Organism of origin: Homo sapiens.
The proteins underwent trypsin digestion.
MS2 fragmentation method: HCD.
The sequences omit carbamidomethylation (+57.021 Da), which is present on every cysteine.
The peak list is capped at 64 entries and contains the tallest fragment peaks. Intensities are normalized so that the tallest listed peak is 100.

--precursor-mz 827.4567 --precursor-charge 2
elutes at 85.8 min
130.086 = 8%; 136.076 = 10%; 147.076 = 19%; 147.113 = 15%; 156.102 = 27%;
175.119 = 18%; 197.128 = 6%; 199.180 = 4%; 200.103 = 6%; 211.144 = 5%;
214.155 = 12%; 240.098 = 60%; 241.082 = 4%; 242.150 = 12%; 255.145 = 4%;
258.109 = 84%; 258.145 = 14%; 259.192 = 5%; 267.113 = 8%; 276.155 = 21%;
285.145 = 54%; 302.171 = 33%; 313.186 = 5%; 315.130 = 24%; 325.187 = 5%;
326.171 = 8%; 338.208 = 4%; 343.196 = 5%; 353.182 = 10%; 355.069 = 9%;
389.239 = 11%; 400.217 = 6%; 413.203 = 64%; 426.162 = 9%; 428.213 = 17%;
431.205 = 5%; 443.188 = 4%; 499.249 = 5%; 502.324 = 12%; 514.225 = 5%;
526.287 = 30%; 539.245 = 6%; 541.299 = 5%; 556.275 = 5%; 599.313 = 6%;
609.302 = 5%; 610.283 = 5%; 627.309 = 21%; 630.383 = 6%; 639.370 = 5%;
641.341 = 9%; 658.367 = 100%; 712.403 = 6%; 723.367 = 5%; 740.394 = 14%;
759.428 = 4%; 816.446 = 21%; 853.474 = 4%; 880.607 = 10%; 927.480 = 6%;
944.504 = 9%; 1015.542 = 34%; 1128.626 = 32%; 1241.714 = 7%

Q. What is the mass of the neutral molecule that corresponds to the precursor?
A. M = (m/z − 1.00728) × 2 = 1652.899 Da.

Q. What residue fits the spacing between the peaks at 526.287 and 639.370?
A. A residue mass of 113.084, that of leucine or isoleucine (L/I), matches the observed gap of 113.083.

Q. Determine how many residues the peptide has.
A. 14 residues.

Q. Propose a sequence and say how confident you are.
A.
1) (+42.01)-IEQIIAQGEQLIEK, 99%

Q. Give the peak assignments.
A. y1-NH3 (130.086); y1 (147.113); b1 (156.102); y2-H2O (258.145); y2 (276.155); b2 (285.145); int(IAQ) (313.186); int(QGE) (315.130); y3 (389.239); y7-NH3 2+ (400.217); b3 (413.203); int(GEQL) (428.213); int(QGEQ) (443.188); y4 (502.324); b4 (526.287); y5 (630.383); b5 (639.370); y6 (759.428); y7 (816.446); y8-NH3 (927.480); y8 (944.504); y9 (1015.542); y10 (1128.626); y11 (1241.714)

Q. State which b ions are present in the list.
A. b1, b2, b3, b4 and b5.

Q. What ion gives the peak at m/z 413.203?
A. The m/z 413.203 peak is b3, meaning the first 3 residues (IEQ), charge 1+.